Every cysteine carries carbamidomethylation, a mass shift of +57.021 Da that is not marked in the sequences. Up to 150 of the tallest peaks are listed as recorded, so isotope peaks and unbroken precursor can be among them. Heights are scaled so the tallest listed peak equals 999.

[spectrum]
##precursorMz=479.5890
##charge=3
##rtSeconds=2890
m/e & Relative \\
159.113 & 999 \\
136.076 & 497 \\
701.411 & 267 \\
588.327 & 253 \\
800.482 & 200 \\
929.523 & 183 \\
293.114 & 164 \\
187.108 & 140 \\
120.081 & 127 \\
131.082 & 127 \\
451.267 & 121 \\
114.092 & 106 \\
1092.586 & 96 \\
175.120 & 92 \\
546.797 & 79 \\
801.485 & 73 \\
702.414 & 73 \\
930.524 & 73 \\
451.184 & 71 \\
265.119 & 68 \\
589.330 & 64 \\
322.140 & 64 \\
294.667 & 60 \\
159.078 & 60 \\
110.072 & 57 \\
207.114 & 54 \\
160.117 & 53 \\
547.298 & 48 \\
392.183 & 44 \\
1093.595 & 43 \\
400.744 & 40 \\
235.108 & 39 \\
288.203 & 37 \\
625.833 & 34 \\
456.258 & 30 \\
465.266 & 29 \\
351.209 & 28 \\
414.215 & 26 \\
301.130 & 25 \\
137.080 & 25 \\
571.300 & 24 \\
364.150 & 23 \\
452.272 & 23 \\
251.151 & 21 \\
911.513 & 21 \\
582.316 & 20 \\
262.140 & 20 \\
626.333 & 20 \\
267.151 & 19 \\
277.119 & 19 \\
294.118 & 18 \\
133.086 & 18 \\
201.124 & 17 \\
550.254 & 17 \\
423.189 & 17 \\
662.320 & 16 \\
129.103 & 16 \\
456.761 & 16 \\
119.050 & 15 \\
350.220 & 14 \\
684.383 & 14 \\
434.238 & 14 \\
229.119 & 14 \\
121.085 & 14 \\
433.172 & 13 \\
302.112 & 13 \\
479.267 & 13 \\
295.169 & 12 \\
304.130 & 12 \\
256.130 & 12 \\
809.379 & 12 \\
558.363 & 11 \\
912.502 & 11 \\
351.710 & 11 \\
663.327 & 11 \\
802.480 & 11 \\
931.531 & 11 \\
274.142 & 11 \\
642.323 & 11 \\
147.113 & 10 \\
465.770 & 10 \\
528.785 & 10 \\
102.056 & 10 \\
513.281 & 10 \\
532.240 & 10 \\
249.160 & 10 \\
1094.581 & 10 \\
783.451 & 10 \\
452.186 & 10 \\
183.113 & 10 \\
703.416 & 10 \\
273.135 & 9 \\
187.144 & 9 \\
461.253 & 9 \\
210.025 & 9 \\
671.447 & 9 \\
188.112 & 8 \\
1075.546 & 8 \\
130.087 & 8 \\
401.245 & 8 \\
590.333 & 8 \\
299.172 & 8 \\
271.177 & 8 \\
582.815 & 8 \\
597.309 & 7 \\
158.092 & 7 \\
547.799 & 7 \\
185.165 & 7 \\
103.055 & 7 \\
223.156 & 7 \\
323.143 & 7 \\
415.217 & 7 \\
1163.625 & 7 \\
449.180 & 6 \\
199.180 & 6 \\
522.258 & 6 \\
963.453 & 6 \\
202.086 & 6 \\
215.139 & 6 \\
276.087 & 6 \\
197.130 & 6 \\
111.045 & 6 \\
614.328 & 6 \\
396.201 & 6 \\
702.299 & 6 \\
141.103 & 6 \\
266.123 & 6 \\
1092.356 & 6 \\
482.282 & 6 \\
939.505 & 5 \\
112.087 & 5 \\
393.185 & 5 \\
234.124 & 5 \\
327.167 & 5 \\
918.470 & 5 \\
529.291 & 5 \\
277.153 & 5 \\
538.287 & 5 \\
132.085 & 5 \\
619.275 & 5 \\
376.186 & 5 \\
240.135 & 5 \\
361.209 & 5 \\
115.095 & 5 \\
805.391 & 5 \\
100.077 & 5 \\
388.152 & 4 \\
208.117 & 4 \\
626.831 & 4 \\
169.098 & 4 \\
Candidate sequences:
1) SVSAYEVLHYIR	99%
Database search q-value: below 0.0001
Observed mass: 1435.745 Da
Residues whose order the peaks leave open: S1-V2
Peaks accounted for: a2 (159.113) | immonium Y (136.076) | y5 (701.411) | y4 (588.327) | y6 (800.482) | y7 (929.523) | internal-YE (293.114) | b2 (187.108) | internal-SA-CO (131.082) | y3 (451.267) | y8 (1092.586) | y1 (175.120) | y8(2+) (546.797) | y6 13C (801.485) | y5 13C (702.414) | y7 13C (930.524) | internal-SAYE (451.184) | internal-YE-CO (265.119) | y4 13C (589.330) | internal-SAY (322.140) | y4(2+) (294.667) | internal-SA (159.078) | immonium H (110.072) | internal-AY-CO (207.114) | a2 13C (160.117) | y8(2+) 13C (547.298) | internal-YEV (392.183) | y8 13C (1093.595) | y6(2+) (400.744) | internal-AY (235.108) | y2 (288.203) | y10(2+) (625.833) | y7-H2O(2+) (456.258) | y7(2+) (465.266) | y5(2+) (351.209) | internal-LHY (414.215) | internal-HY (301.130) | immonium Y 13C (137.080) | y4-NH3 (571.300) | internal-AYE (364.150) | y3 13C (452.272) | internal-LH (251.151) | y7-H2O (911.513) | y9(2+) (582.316) | y10(2+) 13C (626.333) | internal-YE 13C (294.118) | internal-EV-CO (201.124) | y7-H2O(2+) 13C (456.761) | internal-VLH (350.220) | y5-NH3 (684.383) | y3-NH3 (434.238) | internal-EV (229.119) | y4(2+) 13C (295.169) | internal-SAY-H2O (304.130) | b3-H2O (256.130) | y7-NH3 (912.502) | y5(2+) 13C (351.710) | y7 13C2 (931.531) | b3 (274.142) | y7(2+) 13C (465.770) | immonium E (102.056) | internal-VLHY (513.281) | internal-YI-CO (249.160) | y6-NH3 (783.451) | internal-SAYE 13C (452.186) | y5 13C2 (703.416) | internal-HY-CO (273.135) | b2 13C (188.112) | y6(2+) 13C (401.245) | y4 13C2 (590.333) | y2-NH3 (271.177) | y9(2+) 13C (582.815) | y1-NH3 (158.092) | y8(2+) 13C2 (547.799) | internal-LH-CO (223.156) | internal-SAY 13C (323.143) | internal-LHY 13C (415.217) | y9 (1163.625) | internal-YE-CO 13C (266.123) | immonium R-NH3 (112.087) | internal-YEV 13C (393.185) | b4-H2O (327.167) | internal-YI (277.153) | y8-NH3(2+) (538.287) | internal-SA-CO 13C (132.085) | b6-H2O (619.275) | internal-AY-CO 13C (208.117) | y10(2+) 13C2 (626.831) | b2-H2O (169.098)

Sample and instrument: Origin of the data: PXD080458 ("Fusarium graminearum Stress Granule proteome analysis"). The origin of the sample is Fusarium graminearum. Cleavage enzyme: trypsin. Source instrument: Q Exactive.